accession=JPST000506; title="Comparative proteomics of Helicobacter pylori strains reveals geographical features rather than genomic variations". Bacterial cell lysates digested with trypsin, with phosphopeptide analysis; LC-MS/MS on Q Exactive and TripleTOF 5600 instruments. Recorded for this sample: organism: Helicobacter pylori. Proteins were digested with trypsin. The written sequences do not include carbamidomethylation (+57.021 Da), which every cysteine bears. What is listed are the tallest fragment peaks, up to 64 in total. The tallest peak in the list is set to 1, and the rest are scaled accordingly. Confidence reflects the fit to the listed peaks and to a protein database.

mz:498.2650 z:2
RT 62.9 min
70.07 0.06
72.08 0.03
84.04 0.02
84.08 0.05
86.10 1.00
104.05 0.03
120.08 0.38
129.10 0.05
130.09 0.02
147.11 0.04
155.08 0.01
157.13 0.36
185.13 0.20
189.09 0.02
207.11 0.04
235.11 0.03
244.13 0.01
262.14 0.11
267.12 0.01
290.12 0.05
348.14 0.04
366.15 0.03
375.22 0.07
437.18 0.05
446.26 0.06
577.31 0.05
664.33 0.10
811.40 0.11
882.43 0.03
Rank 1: LAFSMAIDK [99%]
Calculated mass: 994.5158 Da
Mass error: -0.3 ppm
Matched intensity: 95%
Cleavages seen: 8 of 8
Matched peaks: 86.10 (imm. L/I) | 120.08 (imm. F) | 157.13 (a2) | 185.13 (b2) | 262.14 (y2) | 811.40 (y7) | 664.33 (y6) | 375.22 (y3) | 446.26 (y4) | 437.18 (int AFSM) | 84.08 (imm. K-NH3) | 290.12 (int SMA) | 577.31 (y5) | 129.10 (y1-H2O) | 147.11 (y1) | 207.11 (int FS-CO) | 348.14 (int FSM-H2O) | 882.43 (y8) | 104.05 (imm. M) | 366.15 (int FSM) | 235.11 (int FS) | 130.09 (y1-NH3) | 244.13 (y2-H2O)